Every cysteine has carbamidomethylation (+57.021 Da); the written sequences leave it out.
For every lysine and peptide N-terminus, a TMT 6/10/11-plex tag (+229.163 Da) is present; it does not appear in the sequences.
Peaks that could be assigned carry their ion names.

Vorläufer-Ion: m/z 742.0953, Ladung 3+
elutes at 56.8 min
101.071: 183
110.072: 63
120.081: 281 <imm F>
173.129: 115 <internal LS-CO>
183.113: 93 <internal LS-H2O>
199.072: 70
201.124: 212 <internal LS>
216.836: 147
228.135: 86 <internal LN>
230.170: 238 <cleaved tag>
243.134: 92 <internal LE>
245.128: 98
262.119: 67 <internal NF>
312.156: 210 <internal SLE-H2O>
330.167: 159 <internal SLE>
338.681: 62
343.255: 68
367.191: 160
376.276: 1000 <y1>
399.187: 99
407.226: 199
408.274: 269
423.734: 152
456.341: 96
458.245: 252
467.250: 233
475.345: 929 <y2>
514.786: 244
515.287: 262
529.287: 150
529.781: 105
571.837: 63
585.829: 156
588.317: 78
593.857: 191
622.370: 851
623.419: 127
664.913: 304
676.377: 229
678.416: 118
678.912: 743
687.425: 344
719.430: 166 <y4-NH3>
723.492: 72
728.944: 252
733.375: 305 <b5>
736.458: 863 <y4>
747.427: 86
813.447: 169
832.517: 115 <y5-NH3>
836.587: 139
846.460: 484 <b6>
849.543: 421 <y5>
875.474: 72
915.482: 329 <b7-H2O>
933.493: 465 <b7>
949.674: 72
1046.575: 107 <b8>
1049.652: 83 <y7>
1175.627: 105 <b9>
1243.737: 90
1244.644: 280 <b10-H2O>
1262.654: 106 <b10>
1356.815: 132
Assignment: ALM(+15.99)DGLSLESLLNFVK
Match confidence: 99%
Formula: C95[13C]8H172N20[15N]2O29S
Backbone bonds with an ion: 10 of 15
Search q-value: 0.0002
Species: Rattus norvegicus
Observed mass: 2223.264 Da
Order taken from the database: A1-G5, N13-F14

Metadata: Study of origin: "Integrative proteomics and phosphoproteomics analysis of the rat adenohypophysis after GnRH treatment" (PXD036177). Sample origin: Rattus norvegicus. Sample details: material: adenohypophysis; multiplexed conditions: negative control and GnRH (gonadorelin) treated. enzyme=trypsin. Which instrument and fragmentation? Q Exactive HF and HCD.